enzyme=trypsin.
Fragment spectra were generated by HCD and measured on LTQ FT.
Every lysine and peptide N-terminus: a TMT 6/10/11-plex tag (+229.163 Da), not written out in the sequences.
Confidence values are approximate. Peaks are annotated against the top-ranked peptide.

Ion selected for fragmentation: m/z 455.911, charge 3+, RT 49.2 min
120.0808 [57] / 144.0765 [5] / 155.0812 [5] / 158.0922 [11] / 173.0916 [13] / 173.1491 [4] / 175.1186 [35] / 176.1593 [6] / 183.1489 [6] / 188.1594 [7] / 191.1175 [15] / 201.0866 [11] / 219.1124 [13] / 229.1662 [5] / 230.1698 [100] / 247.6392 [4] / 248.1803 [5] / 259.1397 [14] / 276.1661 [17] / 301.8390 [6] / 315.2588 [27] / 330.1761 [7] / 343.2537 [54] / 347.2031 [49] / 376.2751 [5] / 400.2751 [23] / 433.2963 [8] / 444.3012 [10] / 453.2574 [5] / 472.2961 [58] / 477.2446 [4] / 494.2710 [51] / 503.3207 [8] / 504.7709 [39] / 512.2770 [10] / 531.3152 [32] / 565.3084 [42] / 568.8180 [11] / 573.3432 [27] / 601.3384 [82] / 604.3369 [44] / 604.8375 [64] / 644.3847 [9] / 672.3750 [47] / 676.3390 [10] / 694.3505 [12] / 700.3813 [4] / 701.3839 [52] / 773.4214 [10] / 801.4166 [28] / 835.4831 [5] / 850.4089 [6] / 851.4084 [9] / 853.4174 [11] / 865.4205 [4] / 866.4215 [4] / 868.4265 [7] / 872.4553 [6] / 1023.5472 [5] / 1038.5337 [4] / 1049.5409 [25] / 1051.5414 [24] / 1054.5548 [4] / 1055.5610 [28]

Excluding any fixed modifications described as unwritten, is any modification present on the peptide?
None to report.

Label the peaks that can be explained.
| m/z | ion |
|---|---|
| 120.0808 | F immonium |
| 155.0812 | int(AT-H2O) |
| 158.0922 | y1-NH3 |
| 173.0916 | int(AT) |
| 175.1186 | y1 |
| 191.1175 | int(AF-CO) |
| 201.0866 | int(EA) |
| 219.1124 | int(AF) |
| 230.1698 | tag ion |
| 247.6392 | y4++ |
| 259.1397 | y2-NH3 |
| 276.1661 | y2 |
| 315.2588 | a1 |
| 330.1761 | y3-NH3 |
| 343.2537 | b1 |
| 347.2031 | y3 |
| 444.3012 | a2 |
| 472.2961 | b2 |
| 477.2446 | y4-NH3 |
| 494.2710 | y4 |
| 565.3084 | y5 |
| 573.3432 | a3 |
| 601.3384 | b3 |
| 644.3847 | a4 |
| 672.3750 | b4 |
| 676.3390 | y6-H2O |
| 694.3505 | y6 |
| 773.4214 | a5 |
| 801.4166 | b5 |
| 872.4553 | b6 |

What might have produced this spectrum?
LEEAEAFATR, almost certain

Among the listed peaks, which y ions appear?
y1, y2, y3, y4, y5 and y6.

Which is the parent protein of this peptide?
Paramyosin (A0A286QYA2), residues 720 to 729.

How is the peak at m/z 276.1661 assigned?
m/z 276.1661 is due to y2, that is, the last 2 residues (TR), charge 1+.